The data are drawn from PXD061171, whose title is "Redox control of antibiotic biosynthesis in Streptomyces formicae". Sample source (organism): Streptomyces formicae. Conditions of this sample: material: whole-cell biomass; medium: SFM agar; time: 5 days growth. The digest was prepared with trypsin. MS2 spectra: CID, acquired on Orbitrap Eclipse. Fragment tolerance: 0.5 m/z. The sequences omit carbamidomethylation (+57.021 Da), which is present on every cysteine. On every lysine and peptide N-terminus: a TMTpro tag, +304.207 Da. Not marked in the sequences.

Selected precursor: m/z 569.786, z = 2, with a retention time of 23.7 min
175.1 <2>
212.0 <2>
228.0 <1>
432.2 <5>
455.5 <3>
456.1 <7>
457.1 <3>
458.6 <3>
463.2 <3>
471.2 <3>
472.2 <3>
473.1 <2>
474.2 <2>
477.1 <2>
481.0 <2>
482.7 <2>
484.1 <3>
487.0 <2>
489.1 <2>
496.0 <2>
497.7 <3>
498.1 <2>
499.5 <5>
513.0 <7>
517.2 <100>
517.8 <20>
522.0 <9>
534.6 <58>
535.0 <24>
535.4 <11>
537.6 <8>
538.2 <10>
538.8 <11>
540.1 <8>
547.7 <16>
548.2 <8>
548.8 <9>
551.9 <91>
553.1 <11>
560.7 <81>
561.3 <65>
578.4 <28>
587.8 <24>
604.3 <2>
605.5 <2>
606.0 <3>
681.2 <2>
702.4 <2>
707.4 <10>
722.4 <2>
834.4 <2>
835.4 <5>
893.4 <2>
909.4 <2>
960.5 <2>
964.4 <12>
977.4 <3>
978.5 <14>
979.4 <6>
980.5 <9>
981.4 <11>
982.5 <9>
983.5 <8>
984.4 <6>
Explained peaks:
175.1 y1
432.2 y3
561.3 y4
463.2 b2
578.4 b3
707.4 b4
835.4 b5
964.4 b6
560.7 p-H2O^2
Rank 1: SADEQER
Confidence: 95%
Calculated monoisotopic mass: 1137.5587 Da; Bond coverage: 5 of 6; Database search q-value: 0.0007; Taxon: Streptomyces formicae; Stretches of unproven order: S1-A2